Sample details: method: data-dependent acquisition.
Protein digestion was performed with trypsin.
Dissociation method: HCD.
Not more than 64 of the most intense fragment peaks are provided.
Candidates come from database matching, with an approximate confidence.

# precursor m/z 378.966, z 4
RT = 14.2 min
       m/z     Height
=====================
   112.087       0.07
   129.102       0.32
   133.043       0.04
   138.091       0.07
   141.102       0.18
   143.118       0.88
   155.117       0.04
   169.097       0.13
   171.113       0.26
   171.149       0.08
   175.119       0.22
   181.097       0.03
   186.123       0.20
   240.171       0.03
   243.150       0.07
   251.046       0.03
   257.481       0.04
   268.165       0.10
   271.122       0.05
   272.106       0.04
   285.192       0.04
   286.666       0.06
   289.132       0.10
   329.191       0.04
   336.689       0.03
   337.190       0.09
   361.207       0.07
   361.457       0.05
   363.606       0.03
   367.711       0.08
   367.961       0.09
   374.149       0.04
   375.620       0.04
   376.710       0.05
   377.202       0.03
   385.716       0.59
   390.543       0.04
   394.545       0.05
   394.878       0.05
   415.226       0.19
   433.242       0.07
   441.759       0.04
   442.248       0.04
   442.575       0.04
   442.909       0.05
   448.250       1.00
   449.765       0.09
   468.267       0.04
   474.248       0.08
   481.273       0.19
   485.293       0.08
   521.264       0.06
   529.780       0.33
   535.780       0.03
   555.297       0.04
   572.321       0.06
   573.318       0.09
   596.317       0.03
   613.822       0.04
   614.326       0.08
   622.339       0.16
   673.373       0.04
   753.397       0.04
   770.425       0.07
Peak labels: [(448.25, "y11+++"), (143.12, "a2"), (385.72, "y7++"), (529.78, "y9++"), (171.11, "b2"), (175.12, "y1"), (481.27, "y12+++"), (415.23, "y10+++"), (622.34, "y10++"), (289.13, "int(C[+57.0215]K)"), (573.32, "int(VK[+57.0215]C[+57.0215]K)"), (337.19, "y6++"), (449.77, "y8++"), (485.29, "y4"), (474.25, "int(K[+57.0215]C[+57.0215]K)"), (361.21, "y12++++"), (243.15, "y4++"), (112.09, "R-NH3 immonium"), (770.43, "y7"), (572.32, "y5"), (286.67, "y5++"), (521.26, "y9-NH3++"), (394.88, "b11+++"), (376.71, "y7-H2O++"), (361.46, "y12++++ iso1"), (613.82, "y10-NH3++"), (673.37, "y6"), (468.27, "y4-NH3"), (753.40, "y7-NH3"), (285.19, "int(VK[+57.0215])"), (133.04, "C(cam) immonium"), (257.48, "y7+++"), (555.30, "y5-NH3"), (596.32, "int(PTSPGR)"), (377.20, "y7-NH3++")]
Proposed peptides:
1) AVVK[+57.0215]C[+57.0215]KPTSPGRR | strong
Formula: C63H113N23O18S
Intensity explained: 72%
Cleavages seen: 11 of 12
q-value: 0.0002
Observed mass: 1511.835 Da